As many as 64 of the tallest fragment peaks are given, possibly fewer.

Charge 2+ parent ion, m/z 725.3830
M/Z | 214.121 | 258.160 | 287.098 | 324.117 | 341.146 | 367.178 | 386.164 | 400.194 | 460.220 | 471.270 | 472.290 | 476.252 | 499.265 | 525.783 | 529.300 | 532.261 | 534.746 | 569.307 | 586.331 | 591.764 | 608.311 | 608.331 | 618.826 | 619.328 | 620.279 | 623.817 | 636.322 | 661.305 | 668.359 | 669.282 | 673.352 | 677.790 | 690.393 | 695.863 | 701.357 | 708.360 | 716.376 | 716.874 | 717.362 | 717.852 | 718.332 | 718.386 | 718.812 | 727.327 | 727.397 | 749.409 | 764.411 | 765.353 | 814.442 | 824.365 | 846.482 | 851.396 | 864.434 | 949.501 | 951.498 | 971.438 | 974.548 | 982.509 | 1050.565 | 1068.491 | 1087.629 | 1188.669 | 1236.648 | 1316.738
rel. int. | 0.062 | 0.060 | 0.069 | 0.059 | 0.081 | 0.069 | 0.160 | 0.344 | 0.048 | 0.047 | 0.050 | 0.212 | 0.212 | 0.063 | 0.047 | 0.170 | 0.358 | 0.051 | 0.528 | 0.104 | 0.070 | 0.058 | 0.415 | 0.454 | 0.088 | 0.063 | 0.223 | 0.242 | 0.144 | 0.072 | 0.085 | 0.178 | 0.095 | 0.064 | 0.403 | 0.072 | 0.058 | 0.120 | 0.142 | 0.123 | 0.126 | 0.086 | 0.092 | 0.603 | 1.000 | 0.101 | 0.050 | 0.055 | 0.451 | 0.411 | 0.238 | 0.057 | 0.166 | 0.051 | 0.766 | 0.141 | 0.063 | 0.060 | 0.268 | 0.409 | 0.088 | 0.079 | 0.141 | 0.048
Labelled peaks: 586.331 (y6); 701.357 (y7 +D); 814.442 (y8 +L); 951.498 (y9 +H); 476.252 (y9 2+); 1050.565 (y10 +V); 525.783 (y10 2+); 1236.648 (y11 +W); 618.826 (y11 2+); 668.359 (y12 2+ +V); 214.121 (b2 +NV); 400.194 (b3 +W); 499.265 (b4 +V); 636.322 (b5 +H); 749.409 (b6 +L); 864.434 (b7 +D); 258.160 (y2-H2O); 569.307 (y6-NH3); 471.270 (a4); 608.331 (a5); 716.376 (prec-H2O 2+); 716.874 (prec-NH3 2+); 619.328 (y11 2+ iso1)
Top candidate: NVWVHLDGPGVTR
ID confidence: secure, 99%
Not ruled out: n/a
Modified residues: none; Calculated monoisotopic mass: 1448.7524 Da; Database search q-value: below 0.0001; Source protein: Coagulation factor XIII A chain (F13A1, P00488); Location: 663-675; Residues whose order the peaks leave open: G8-R13

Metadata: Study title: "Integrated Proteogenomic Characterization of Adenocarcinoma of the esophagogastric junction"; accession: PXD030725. Species: Homo sapiens. The sample: material: esophagogastric junction tissue. enzyme=trypsin. Run on autoflex.